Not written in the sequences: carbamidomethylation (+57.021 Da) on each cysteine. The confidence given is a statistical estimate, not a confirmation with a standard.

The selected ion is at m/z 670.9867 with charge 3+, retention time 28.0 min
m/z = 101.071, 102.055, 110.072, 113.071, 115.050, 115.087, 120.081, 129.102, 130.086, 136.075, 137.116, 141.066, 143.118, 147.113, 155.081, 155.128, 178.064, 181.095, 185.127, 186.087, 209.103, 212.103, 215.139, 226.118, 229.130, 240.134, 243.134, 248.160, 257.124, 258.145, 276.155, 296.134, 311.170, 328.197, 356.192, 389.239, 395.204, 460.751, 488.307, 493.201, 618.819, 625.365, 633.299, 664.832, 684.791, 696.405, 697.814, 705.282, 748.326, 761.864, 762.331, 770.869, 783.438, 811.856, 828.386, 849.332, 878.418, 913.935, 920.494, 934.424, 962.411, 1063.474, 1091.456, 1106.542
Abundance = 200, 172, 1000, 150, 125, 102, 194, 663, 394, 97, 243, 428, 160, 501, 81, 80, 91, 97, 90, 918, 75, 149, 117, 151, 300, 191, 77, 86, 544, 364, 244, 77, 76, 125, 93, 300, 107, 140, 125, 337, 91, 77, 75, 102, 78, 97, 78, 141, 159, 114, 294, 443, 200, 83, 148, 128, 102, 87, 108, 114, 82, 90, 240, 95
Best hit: GGAAVDPDSGLEHSAHVLEK and a sodium ion in place of a proton (+21.982 Da), position not fixed by the fragments 90%
Species: Homo sapiens
Measured neutral mass: 2009.938 Da
Fragment matches:
110.07  H immonium
186.09  b3
129.10  y1-H2O
257.12  b4
147.11  y1
130.09  y1-NH3
258.15  y2-H2O
493.20  b6
229.13  a4
389.24  y3
762.33  b16++
276.16  y2
1091.46  b12
783.44  y7
102.06  E immonium
828.39  y15++
705.28  b8
460.75  y8++
849.33  b10
115.05  b2
328.20  a5
488.31  y4
215.14  internal-LE-CO
934.42  a11
920.49  y8
395.20  internal-SAHV
696.41  y6
356.19  b5
811.86  b17++
962.41  b11
684.79  b15-H2O++
296.13  internal-HSA
625.37  y5
243.13  internal-LE
209.10  internal-AH

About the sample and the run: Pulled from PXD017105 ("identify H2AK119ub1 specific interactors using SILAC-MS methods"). The sample derives from Homo sapiens. Conditions of this sample: strain: HEK293T; material: nuclear extract pull-down; extract: mononucleosome pull-down, in-gel digest; bait: H2AK119ub1 mononucleosome and unmodified H2A mononucleosome mixed. Digested with trypsin. Fragmentation: HCD; instrument: Q Exactive.